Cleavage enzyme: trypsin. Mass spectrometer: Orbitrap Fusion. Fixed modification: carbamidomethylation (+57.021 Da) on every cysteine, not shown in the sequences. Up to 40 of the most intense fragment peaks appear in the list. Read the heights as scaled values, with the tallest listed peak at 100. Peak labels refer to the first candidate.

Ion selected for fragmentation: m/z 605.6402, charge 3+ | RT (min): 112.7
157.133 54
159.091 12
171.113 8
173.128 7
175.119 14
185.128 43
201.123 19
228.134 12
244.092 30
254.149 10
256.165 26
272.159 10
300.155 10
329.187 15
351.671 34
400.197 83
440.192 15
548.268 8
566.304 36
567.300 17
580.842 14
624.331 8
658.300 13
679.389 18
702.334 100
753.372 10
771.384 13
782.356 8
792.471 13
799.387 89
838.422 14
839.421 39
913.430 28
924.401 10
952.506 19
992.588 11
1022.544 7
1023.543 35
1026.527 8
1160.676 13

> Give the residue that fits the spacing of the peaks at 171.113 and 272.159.
The gap equals 101.046 and corresponds to threonine (T), which has a residue mass of 101.048.

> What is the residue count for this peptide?
Its length is 16 residues.

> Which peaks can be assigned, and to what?
- 175.119: y1
- 702.334: y6
- 351.671: y6(2+)
- 799.387: y7
- 400.197: y7(2+)
- 913.430: y8
- 171.113: b2
- 272.159: b3
- 782.356: y7-NH3
- 254.149: b3-H2O
- 658.300: b6-H2O
- 771.384: b7-H2O
- 173.128: int SI-CO
- 201.123: int SI
- 228.134: int IN
- 159.091: Imm-W

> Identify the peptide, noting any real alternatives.
IGTMWSIINPPGCVNR, very high, 99%
Apparently also in the isolation window: AGDLADLPASLILPQGHK (3+, m/z 606.00): b3 244.092, y5 566.304, y6 679.389, b8 753.372, y7 792.471, y9 992.588, y11 1160.676